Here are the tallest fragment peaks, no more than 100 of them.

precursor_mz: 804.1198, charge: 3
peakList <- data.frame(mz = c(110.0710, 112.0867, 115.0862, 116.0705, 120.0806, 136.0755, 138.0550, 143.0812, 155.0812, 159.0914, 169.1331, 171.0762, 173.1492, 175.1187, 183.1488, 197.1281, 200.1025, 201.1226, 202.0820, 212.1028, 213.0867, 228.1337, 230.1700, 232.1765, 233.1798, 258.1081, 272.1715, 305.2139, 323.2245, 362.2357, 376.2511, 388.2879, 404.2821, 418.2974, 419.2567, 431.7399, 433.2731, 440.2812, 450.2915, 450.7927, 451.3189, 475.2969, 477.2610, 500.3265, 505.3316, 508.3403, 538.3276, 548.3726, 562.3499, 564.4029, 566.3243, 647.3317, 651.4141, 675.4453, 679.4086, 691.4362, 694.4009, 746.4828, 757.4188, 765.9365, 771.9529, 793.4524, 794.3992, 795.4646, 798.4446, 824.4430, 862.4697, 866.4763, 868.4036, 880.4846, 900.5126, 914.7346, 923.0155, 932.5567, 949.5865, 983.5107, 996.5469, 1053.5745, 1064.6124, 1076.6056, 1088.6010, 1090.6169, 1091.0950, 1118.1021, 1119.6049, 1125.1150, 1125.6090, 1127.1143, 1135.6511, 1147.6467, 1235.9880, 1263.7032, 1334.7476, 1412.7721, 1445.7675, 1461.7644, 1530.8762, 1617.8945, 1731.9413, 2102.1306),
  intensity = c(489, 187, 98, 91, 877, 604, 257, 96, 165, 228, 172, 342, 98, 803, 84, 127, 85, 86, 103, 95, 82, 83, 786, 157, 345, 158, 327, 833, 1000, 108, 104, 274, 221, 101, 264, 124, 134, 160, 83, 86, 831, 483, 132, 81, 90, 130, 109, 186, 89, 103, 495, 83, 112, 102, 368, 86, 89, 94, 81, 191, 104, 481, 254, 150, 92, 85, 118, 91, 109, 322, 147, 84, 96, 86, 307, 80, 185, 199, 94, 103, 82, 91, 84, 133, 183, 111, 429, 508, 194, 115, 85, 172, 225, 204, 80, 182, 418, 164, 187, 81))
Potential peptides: unassigned
Measured neutral mass: 2409.338 Da

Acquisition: Organism of origin: Homo sapiens. The digesting enzyme was trypsin. Fragment spectra were generated by HCD and measured on Orbitrap Exploris 480.